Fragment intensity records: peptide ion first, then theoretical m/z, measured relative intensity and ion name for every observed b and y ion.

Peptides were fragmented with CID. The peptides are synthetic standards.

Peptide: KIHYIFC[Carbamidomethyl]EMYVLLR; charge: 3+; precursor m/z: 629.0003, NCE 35
190.126 1 b3++
201.147 1 y3++
242.186 1 b2+
250.681 1 y4++
271.658 1 b4++
288.203 13 y2+
328.200 2 b5++
332.213 4 y5++
379.245 11 b3+
397.733 4 y6++
401.287 45 y3+
401.734 45 b6++
462.255 1 y7++
481.749 34 b7++
500.355 72 y4+
542.270 25 y8++
542.309 25 b4+
546.271 33 b8++
611.791 97 b9++
615.804 23 y9++
655.393 23 b5+
663.419 100 y5+
672.346 4 y10++
693.323 62 b10++
742.857 40 b11++
753.878 13 y11++
794.459 40 y6+
799.399 25 b12++
802.461 13 b6+
822.407 10 y12++
855.941 13 b13++
878.949 2 y13++
923.502 28 y7+
962.492 6 b7+
1083.533 9 y8+
1091.534 10 b8+
1222.575 4 b9+
1230.601 3 y9+
1343.685 1 y10+
1385.638 1 b10+
1484.707 1 b11+
1506.748 1 y11+

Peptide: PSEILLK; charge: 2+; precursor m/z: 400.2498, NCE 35
147.113 16 y1+
185.092 14 b2+
260.197 11 y2+
314.135 11 b3+
351.723 1 y6++
373.281 8 y3+
427.219 12 b4+
486.365 15 y4+
540.303 23 b5+
615.408 48 y5+
653.387 19 b6+
702.440 100 y6+

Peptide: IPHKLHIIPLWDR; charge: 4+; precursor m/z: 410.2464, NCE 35
145.577 1 y2++
159.438 5 b4+++
175.119 3 y1+
197.132 1 b5+++
211.144 1 b2+
238.616 21 y3++
238.653 21 b4++
280.513 1 b7+++
290.146 21 y2+
295.158 1 y4++
295.195 1 b5++
318.208 10 b8+++
343.685 17 y5++
348.203 1 b3+
350.535 91 y8+++
350.559 91 b9+++
363.724 1 b6++
388.229 21 y9+++
388.253 21 b10+++
420.266 5 b7++
430.928 1 y10+++
450.280 34 b11+++
456.769 1 y7++
476.225 100 y3+
476.298 100 b4+
476.614 100 y11+++
488.622 1 b12+++
508.965 6 y12+++
525.298 49 y8++
525.335 49 b9++
581.840 34 y9++
581.877 34 b10++
589.309 2 y4+
589.382 2 b5+
686.362 3 y5+
714.417 1 y11++
726.441 1 b6+
732.430 1 b12++
799.446 1 y6+
839.525 1 b7+
952.609 1 b8+

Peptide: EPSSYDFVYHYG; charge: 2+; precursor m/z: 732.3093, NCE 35
227.103 1 b2+
239.103 4 y2+
314.135 1 b3+
376.162 37 y3+
393.184 1 y6++
401.167 1 b4+
532.230 2 y8++
539.225 88 y4+
564.230 2 b5+
575.746 1 y9++
613.262 7 b10++
619.262 12 y10++
638.293 74 y5+
667.788 5 y11++
679.257 4 b6+
694.793 6 b11++
785.362 44 y6+
826.325 3 b7+
900.389 100 y7+
925.394 3 b8+
1063.452 30 y8+
1088.457 2 b9+
1150.484 8 y9+
1225.516 2 b10+
1237.516 4 y10+
1334.569 1 y11+

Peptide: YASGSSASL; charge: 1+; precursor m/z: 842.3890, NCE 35
290.171 1 y3+
322.140 4 b3+
377.203 6 y4+
379.161 4 b4+
464.235 8 y5+
466.193 17 b5+
521.257 14 y6+
553.225 21 b6+
608.289 100 y7+
624.262 88 b7+
679.326 3 y8+
711.294 65 b8+

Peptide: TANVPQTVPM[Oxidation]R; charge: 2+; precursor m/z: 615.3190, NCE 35
173.092 1 b2+
175.119 1 y1+
287.135 11 b3+
310.165 1 y5++
322.154 1 y2+
374.195 1 y6++
386.203 27 b4+
419.207 47 y3+
422.721 14 y7++
472.255 3 y8++
483.256 1 b5+
518.276 4 y4+
529.277 5 y9++
564.795 1 y10++
619.323 1 y5+
712.362 2 b7+
747.382 1 y6+
811.431 27 b8+
844.435 100 y7+
908.484 1 b9+
943.503 3 y8+
1055.519 1 b10+
1057.546 1 y9+
1128.583 1 y10+

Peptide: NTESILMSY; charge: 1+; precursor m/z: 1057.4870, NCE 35
345.140 3 b3+
400.154 2 y3+
432.173 4 b4+
513.238 8 y4+
545.257 18 b5+
626.322 8 y5+
658.341 66 b6+
713.354 14 y6+
789.381 62 b7+
842.396 7 y7+
876.413 100 b8+
943.444 2 y8+

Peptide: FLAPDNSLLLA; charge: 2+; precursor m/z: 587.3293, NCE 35
203.139 13 y2+
261.160 12 b2+
316.223 4 y3+
332.197 22 b3+
429.250 4 b4+
429.307 4 y4+
516.339 8 y5+
544.277 12 b5+
630.382 1 y6+
658.320 9 b6+
745.352 5 b7+
745.409 5 y7+
842.462 44 y8+
858.436 8 b8+
971.520 100 b9+
1084.604 3 b10+

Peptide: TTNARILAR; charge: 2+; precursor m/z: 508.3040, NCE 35
175.119 90 y1+
203.103 14 b2+
246.156 16 y2+
314.716 3 y5++
317.146 2 b3+
329.188 4 b6++
350.235 13 y6++
359.240 22 y3+
385.730 9 b7++
388.183 6 b4+
407.256 23 y7++
421.248 4 b8++
457.780 20 y8++
472.324 53 y4+
544.284 19 b5+
628.425 3 y5+
657.368 12 b6+
699.462 2 y6+
770.452 37 b7+
813.505 25 y7+
841.489 100 b8+

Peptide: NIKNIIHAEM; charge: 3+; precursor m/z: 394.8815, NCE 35
150.058 6 y1+
228.134 3 b2+
244.102 1 y4++
279.101 1 y2+
292.182 1 b5++
300.644 1 y5++
348.724 1 b6++
350.138 1 y3+
356.229 1 b3+
357.186 2 y6++
414.208 1 y7++
417.253 1 b7++
452.772 2 b8++
470.272 2 b4+
478.255 13 y8++
487.197 2 y4+
517.293 100 b9++
534.797 3 y9++
583.356 2 b5+
600.281 2 y5+
696.440 1 b6+
713.365 1 y6+
827.408 1 y7+